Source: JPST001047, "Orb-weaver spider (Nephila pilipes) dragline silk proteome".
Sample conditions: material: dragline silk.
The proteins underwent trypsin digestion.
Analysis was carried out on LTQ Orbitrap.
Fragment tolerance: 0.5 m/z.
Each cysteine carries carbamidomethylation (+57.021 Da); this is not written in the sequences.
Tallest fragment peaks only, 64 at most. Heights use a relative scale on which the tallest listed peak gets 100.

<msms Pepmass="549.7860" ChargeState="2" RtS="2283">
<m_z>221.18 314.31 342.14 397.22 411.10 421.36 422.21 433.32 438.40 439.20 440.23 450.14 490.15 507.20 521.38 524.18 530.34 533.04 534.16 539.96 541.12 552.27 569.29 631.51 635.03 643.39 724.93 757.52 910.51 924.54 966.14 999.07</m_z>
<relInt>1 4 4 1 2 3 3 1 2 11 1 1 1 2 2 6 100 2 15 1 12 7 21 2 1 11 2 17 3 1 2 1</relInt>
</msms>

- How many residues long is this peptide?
  Number of residues: 13.

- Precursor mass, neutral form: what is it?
  Neutral mass = 2 × (m/z − 1.00728) = 1097.557 Da.

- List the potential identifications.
    GGGGLNIPSGGGR | secure, 99%

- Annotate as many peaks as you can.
  314.31 a5; 342.14 b5; 433.32 y5; 438.40 b6-H2O; 439.20 b6-NH3; 440.23 b6-NH3 M+1; 521.38 y12(2+); 530.34 y6; 541.12 precursor-H2O(2+); 552.27 b7-NH3; 569.29 b7; 643.39 y7; 757.52 y8; 910.51 y10-NH3; 924.54 b12

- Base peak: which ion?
  That's y6 at m/z 530.34, in other words the last 6 residues (PSGGGR), charge 1+.

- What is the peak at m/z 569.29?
  At m/z 569.29 the ion is b7, which denotes the first 7 residues (GGGGLNI), charge 1+.

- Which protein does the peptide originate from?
  Uncharacterized protein (NPIL_72661, A0A8X6MMH5), residues 376 to 388.